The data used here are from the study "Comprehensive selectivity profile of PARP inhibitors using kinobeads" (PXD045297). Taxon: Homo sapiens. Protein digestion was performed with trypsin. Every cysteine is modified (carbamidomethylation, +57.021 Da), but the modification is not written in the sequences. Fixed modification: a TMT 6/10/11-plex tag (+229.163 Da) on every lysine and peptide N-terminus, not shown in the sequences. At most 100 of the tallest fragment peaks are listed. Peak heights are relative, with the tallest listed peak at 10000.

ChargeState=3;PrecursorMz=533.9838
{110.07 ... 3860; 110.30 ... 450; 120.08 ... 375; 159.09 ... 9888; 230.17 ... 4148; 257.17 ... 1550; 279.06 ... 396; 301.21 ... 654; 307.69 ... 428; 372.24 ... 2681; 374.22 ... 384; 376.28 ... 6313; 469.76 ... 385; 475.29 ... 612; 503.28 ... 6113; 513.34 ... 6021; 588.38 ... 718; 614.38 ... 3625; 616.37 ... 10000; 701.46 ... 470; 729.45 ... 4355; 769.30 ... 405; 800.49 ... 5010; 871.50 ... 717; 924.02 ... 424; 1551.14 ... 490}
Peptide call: AAMLLAWTHK 99%
Precursor mass error: -4.8 ppm
Intensity explained: 95%
Bond coverage: 9 of 9
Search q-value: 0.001
Species: Homo sapiens
Specificity: one end was not made by the enzyme
Order not fixed by the main ion series: none
Annotated peaks: 616.37 -> b4 | 159.09 -> imm(W) | 376.28 -> y1 | 503.28 -> b3 | 513.34 -> y2 | 800.49 -> b6 | 729.45 -> b5 | 230.17 -> tag ion | 110.07 -> imm(H) | 614.38 -> y3 | 372.24 -> b2 | 257.17 -> y2++ | 588.38 -> a4 | 871.50 -> y5 | 301.21 -> b1 | 475.29 -> a3 | 701.46 -> a5 | 307.69 -> y3++